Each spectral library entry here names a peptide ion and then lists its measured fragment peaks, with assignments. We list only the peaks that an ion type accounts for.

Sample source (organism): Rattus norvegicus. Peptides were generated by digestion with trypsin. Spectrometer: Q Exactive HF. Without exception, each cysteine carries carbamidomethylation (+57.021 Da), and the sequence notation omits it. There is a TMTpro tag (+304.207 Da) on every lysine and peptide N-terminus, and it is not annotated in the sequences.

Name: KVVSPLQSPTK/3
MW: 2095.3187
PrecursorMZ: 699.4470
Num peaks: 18
305.215 42 intact tag
369.262 14 b1^2
451.320 82 y1
552.368 21 y2
649.421 100 y3
736.453 66 y4
737.520 16 b1
836.586 33 b2
864.509 16 y5
935.653 54 b3
1022.686 87 b4
1074.652 27 y7
1204.828 26 a6
1232.823 50 b6
1242.732 46 y9-18
1332.888 12 a7
1360.882 50 b7
1447.916 32 b8
Estimated confidence: 0.99

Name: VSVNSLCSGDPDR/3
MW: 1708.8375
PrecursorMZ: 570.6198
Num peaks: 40
158.092 2 y1-17
174.087 2 NS-28 internal
175.119 32 y1
184.072 9 NS-18 internal
202.082 3 NS internal
213.087 3 DP internal
214.118 2 VN internal
220.075 2 CS-28 internal
248.070 2 CS internal
273.119 4 y2-17
305.214 6 intact tag
369.188 2 y3-18
370.172 13 y3-17
376.288 5 a1
387.199 100 y3
404.283 25 b1
420.118 3 CSGD internal
473.304 16 b2-18
491.315 44 b2
502.225 3 y4
559.247 14 y5
562.387 7 a3
572.372 11 b3-18
590.383 45 b3
628.269 2 y6-18
646.279 34 y6
676.432 6 a4
704.426 39 b4
763.463 9 a5
773.447 46 b5-18
788.299 3 y7-18
789.282 6 y7-17
791.458 45 b5
806.309 66 y7
876.548 3 a6
886.530 2 b6-18
887.521 3 b6-17
904.542 6 b6
919.393 8 y8
1006.426 5 y9
Estimated confidence: 0.99

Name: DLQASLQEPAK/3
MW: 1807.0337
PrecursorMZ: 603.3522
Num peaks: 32
141.102 6 PA-28 internal
169.097 3 PA internal
173.128 6 SL-28 internal
201.123 4 SL internal
230.113 3 QE-28 internal
240.098 4 QE-18 internal
242.150 6 LQ internal
258.108 8 QE internal
305.214 4 intact tag
429.754 1 y5-18^2
451.319 34 y1
505.330 1 a2
522.357 28 y2
533.325 24 b2
619.409 100 y3
633.388 3 a3
661.384 52 b3
704.425 3 a4
730.441 8 y4-18
731.420 1 y4-17
732.420 35 b4
748.452 10 y4
791.458 5 a5
801.442 53 b5-18
819.452 41 b5
859.483 5 y5-17
876.509 3 y5
904.542 3 a6
914.525 8 b6-18
932.535 11 b6
1060.595 6 b7
1189.638 6 b8
Estimated confidence: 0.99

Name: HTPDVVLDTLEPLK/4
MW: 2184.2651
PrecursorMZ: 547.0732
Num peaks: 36
110.071 3 immonium H
183.149 18 PL-28 internal
187.144 3 TL-28 internal
211.144 5 PL internal
213.087 3 PD internal
215.139 2 TL internal
217.082 5 DT internal
229.118 2 LD internal
243.134 2 LE internal
305.215 6 intact tag
312.155 9 PDV internal
330.166 5 LDT internal
411.224 4 PDVV internal
442.273 8 b1
451.320 64 y1
543.321 22 b2
564.404 39 y2
639.335 3 PDVVLD internal
661.457 85 y3
737.390 9 b4-18
755.401 48 b4
772.488 5 y4-18
790.499 3 y4
826.474 30 a5
836.459 11 b5-18
854.469 100 b5
925.542 17 a6
935.526 9 b6-18
953.537 94 b6
1038.625 3 a7
1048.610 4 b7-18
1066.622 24 b7
1163.638 6 b8-18
1181.648 56 b8
1264.686 36 b9-18
1282.696 16 b9
Estimated confidence: 0.99

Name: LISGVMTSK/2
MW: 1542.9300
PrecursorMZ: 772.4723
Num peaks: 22
305.214 12 intact tag
390.303 10 a1
418.298 31 b1
451.320 13 y1
503.387 3 a2
531.382 19 b2
538.351 10 y2
618.414 8 b3
639.400 13 y3
675.436 10 b4
746.510 6 a5
770.441 17 y4
774.504 19 b5
869.510 3 y5
905.545 12 b6
926.530 10 y6
1006.593 8 b7
1013.562 21 y7
1075.615 2 b8-18
1093.625 3 b8
1126.647 14 y8
1543.937 100 parent
Estimated confidence: 0.99